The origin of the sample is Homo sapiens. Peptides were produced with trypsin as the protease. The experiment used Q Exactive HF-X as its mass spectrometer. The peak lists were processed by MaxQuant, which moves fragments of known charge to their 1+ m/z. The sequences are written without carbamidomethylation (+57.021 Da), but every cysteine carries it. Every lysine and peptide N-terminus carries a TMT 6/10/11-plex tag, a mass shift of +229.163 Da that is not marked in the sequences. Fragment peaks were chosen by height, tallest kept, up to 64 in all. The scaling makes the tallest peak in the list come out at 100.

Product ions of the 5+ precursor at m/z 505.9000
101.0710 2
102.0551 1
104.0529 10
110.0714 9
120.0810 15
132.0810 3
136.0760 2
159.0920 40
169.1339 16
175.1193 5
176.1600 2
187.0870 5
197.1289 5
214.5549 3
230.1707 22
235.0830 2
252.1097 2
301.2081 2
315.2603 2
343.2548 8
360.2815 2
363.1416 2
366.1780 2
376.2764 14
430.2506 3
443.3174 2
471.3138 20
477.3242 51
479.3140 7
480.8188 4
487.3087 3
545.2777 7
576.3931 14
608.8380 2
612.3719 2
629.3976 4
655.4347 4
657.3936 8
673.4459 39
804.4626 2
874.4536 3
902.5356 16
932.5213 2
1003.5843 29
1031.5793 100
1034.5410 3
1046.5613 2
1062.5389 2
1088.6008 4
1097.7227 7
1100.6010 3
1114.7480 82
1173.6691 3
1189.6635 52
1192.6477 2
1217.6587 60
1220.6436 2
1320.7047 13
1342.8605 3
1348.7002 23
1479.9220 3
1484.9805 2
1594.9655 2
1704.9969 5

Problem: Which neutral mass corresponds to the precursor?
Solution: 2524.464 Da, calculated as (m/z − 1.00728) × 5.

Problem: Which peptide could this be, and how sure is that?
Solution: LQWFQNHLDPQKKR
Probability: 99%

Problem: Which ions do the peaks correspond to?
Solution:
* 1114.7480 = y5
* 159.0920 = imm(W)
* 230.1707 = cleaved tag
* 471.3138 = b2
* 120.0810 = imm(F)
* 110.0714 = imm(H)
* 657.3936 = b3
* 343.2548 = b1
* 1097.7227 = y5-NH3
* 1704.9969 = y10-NH3
* 175.1193 = y1
* 629.3976 = a3
* 1479.9220 = y8
* 1342.8605 = y7
* 315.2603 = a1
* 366.1780 = HLD internal
* 101.0710 = imm(Q)
* 1046.5613 = b6
* 804.4626 = b4
* 932.5213 = b5
* 443.3174 = a2

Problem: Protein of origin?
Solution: Translation machinery-associated protein 16 (TMA16, Q96EY4), residues 55 to 68.